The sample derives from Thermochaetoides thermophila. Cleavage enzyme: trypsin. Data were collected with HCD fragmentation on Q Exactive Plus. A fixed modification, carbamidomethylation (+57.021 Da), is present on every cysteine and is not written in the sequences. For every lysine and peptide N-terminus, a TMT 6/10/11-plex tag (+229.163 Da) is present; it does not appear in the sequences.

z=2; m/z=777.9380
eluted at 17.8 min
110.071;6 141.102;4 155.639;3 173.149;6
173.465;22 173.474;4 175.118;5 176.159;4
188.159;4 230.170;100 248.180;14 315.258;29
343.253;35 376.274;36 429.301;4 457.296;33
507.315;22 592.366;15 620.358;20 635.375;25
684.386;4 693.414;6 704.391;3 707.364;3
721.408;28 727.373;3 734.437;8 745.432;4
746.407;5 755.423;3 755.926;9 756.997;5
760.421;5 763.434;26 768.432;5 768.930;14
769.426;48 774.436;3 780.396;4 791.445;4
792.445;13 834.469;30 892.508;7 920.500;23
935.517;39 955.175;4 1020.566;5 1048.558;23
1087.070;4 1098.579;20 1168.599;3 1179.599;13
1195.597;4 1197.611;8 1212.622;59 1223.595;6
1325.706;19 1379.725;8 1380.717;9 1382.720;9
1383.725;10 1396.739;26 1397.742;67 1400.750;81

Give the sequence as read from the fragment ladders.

The precursor has m/z 777.9380 and charge 2+, which gives a neutral mass of 1553.861 Da.

y series, reading in from the C-terminus, initial value water plus a proton (19.018):
y1 376.274: +357.256 = K(+229.16)
y2 507.315: +131.041 = M
y3 635.375: +128.060 = Q
y4 763.434: +128.059 = Q
y5 834.469: +71.035 = A
y6 935.517: +101.048 = T
y7 1098.579: +163.062 = Y
y8 1212.622: +114.043 = N
What is left from the last y ion to MH+: 342.25 = L/I with the terminal +229.16

b ladder from the N-terminus, baseline proton = 1.007:
b1 343.253: +342.246 = L/I with the terminal +229.16
b2 457.296: +114.043 = N
b3 620.358: +163.062 = Y
b4 721.408: +101.050 = T
b5 792.445: +71.037 = A
b6 920.500: +128.055 = Q
b7 1048.558: +128.058 = Q
b8 1179.599: +131.041 = M
What remains between the final b ion and the whole peptide (MH+, less water)? 357.26 = K(+229.16)

This spectrum was matched to INYTAQQMK, which has a computed mass of 1553.864 Da. Note that the steps do not separate L from I.

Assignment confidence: firm
Fragment matches: 230.170 intact tag | 315.258 a1 | 343.253 b1 | 376.274 y1 | 429.301 a2 | 457.296 b2 | 507.315 y2 | 592.366 a3 | 620.358 b3 | 635.375 y3 | 693.414 a4 | 721.408 b4 | 746.407 y4-NH3 | 763.434 y4 | 768.930 prec-H2O 2+ | 769.426 prec-NH3 2+ | 774.436 b5-H2O | 792.445 b5 | 834.469 y5 | 892.508 a6 | 920.500 b6 | 935.517 y6 | 1020.566 a7 | 1048.558 b7 | 1098.579 y7 | 1179.599 b8 | 1195.597 y8-NH3 | 1212.622 y8